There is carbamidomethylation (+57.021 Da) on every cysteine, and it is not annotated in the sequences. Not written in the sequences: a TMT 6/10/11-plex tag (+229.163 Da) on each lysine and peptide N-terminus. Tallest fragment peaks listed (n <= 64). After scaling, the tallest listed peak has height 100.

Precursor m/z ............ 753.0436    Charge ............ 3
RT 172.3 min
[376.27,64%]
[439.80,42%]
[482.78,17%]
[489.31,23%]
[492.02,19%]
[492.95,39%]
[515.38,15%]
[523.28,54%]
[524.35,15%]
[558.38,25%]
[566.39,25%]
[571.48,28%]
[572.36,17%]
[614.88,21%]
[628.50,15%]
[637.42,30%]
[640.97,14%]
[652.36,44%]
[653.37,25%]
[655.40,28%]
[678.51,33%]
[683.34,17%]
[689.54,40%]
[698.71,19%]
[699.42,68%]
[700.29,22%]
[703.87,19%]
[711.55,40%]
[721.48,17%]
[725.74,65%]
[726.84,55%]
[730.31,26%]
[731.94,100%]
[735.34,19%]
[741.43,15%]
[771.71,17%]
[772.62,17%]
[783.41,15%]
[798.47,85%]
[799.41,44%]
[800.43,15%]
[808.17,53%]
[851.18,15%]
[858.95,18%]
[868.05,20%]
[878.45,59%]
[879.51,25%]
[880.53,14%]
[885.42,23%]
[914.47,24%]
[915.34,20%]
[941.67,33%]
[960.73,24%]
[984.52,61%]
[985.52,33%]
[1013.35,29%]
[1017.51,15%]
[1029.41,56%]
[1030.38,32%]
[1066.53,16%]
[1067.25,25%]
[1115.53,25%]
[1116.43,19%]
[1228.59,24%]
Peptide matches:
1) EVLQVGEMIDDM(+15.99)EM(+15.99)K, high
Modified residues: oxidation on M12 and oxidation on M14
Formula: C89[13C]8H163N19[15N]2O33S3
Theoretical neutral mass: 2256.1093 Da
Mass error: -0.2 ppm
Cleavages seen: 10 of 14
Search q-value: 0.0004
Protein match: Regulator of G-protein signaling 9-binding protein (Rgs9bp, Q148R9)
Precursor neutral mass: 2256.109 Da
Annotated peaks: 376.27 = y1, 523.28 = y2, 652.36 = y3, 799.41 = y4, 914.47 = y5, 1029.41 = y6, 515.38 = y6^2, 637.42 = y8^2, 699.42 = b4, 798.47 = b5, 984.52 = b7, 492.95 = b7^2, 1115.53 = b8, 558.38 = b8^2, 1228.59 = b9, 614.88 = b9^2, 868.05 = b13^2, 941.67 = b14^2, 858.95 = b13-H2O^2, 571.48 = b3 or y7^2, 730.31 = y10^2 or b11^2, 524.35 = y2 M+1, 653.37 = y3 M+1, 700.29 = b4 M+1, 800.43 = y4 M+1, 985.52 = b7 M+1, 1030.38 = y6 M+1, 1116.43 = b8 M+1

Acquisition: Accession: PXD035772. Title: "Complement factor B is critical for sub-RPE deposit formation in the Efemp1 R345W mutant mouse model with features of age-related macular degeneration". The analysed material came from Mus musculus. Digestion protease: trypsin. The spectra come from Orbitrap Fusion Lumos, and fragmentation was by CID. Fragment m/z values are accurate only to about 0.5.